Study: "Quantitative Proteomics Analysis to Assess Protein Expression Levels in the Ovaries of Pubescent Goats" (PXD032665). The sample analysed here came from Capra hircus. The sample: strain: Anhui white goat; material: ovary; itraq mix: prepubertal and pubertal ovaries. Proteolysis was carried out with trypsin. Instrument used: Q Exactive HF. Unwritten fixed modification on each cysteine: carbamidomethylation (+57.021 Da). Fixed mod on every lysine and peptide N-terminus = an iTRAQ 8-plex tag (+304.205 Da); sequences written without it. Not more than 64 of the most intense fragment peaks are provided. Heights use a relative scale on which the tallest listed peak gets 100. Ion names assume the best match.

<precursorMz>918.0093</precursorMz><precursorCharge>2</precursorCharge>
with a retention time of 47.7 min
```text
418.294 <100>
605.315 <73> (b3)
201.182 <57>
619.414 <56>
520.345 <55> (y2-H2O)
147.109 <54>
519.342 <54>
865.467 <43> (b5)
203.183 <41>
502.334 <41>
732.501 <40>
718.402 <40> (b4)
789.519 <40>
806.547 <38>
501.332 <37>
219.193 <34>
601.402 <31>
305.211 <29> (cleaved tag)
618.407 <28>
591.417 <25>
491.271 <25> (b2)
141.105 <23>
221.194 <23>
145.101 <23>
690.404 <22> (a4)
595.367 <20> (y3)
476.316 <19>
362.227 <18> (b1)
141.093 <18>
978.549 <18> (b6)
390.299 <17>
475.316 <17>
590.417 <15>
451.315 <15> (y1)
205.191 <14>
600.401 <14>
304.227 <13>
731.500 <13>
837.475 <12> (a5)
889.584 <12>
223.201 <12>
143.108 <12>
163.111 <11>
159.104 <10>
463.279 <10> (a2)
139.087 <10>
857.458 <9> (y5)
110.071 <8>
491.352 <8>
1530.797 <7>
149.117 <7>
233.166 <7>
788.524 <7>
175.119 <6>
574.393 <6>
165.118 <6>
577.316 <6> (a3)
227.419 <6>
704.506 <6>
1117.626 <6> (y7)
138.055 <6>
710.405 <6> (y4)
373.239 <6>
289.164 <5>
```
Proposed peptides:
  GENIFIFDGSK	0.99
Mods: only the fixed ones; Elemental formula: C70[13C]14H131N19[15N]2O24; Matched intensity: 28%; Observed mass: 1834.004 Da; Order not shown by the fragments: G9-S10